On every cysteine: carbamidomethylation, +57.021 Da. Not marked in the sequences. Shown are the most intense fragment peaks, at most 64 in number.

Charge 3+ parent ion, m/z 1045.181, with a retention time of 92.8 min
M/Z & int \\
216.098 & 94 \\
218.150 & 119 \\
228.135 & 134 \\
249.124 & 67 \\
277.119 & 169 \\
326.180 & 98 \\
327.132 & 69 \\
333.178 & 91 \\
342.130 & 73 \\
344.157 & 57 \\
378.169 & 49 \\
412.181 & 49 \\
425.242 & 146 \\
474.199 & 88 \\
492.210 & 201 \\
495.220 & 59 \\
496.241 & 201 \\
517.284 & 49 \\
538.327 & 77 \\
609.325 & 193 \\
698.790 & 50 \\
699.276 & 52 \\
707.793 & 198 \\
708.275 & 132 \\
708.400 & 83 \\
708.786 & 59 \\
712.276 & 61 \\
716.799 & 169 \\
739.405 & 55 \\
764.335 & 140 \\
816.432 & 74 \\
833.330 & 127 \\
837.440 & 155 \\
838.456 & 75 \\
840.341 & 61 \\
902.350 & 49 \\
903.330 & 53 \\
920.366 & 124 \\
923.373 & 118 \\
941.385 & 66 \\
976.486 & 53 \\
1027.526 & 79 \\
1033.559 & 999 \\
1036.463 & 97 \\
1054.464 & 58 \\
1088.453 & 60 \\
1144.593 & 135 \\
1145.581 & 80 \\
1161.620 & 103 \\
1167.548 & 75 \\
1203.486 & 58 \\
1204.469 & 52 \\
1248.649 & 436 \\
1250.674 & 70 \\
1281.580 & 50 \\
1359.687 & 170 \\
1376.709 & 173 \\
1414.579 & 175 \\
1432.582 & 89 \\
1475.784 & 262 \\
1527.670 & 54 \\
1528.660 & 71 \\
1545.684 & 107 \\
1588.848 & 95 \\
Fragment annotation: 218.150 [y2 +AK], 333.178 [y3 +D], 496.241 [y4 +Y], 609.325 [y5 +I], 708.400 [y6 +V], 837.440 [y7 +E], 1033.559 [y9 +PV], 517.284 [y9²⁺], 1161.620 [y10 +Q], 1248.649 [y11 +S], 1376.709 [y12 +Q], 1475.784 [y13 +V], 1588.848 [y14 +I], 277.119 [b2 +FE], 378.169 [b3 +T], 492.210 [b4 +N], 833.330 [b7 +PED], 920.366 [b8 +S], 1088.453 [b10 +PA], 1203.486 [b11 +D], 1432.582 [b13 +QT], 1545.684 [b14 +L], 1144.593 [y10-NH3], 1359.687 [y12-NH3], 474.199 [b4-H2O], 902.350 [b8-H2O], 903.330 [b8-NH3], 1414.579 [b13-H2O], 1527.670 [b14-H2O], 1528.660 [b14-NH3], 249.124 [a2], 216.098 [int TN], 228.135 [int VQ], 342.130 [int PED], 344.157 [int QSQ], 412.181 [int PADQ], 425.242 [int PVEV], 538.327 [int PVEVI]
Top hit: FETNPEDSPADQTLIVQSQPVEVIYDAK - secure, 99%
Mods: none
Molecular formula: C138H213N33O50
Theoretical neutral mass: 3132.5139 Da
Bonds covered: 20 of 27
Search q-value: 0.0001
From protein: Intermembrane lipid transfer protein VPS13C (VPS13C, Q709C8)
Residues: 612-639
Protein's organism: Homo sapiens
Observed mass: 3132.521 Da
Order taken from the database: F1-E2, P5-D7, P9-A10, Q12-T13, P20-V21, A27-K28

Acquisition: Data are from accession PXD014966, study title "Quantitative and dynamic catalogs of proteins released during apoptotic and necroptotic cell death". The sample is from Homo sapiens. Sample details: time: 7 h; method: label-free. The protein sample was treated with trypsin for digestion. Fragmentation = HCD.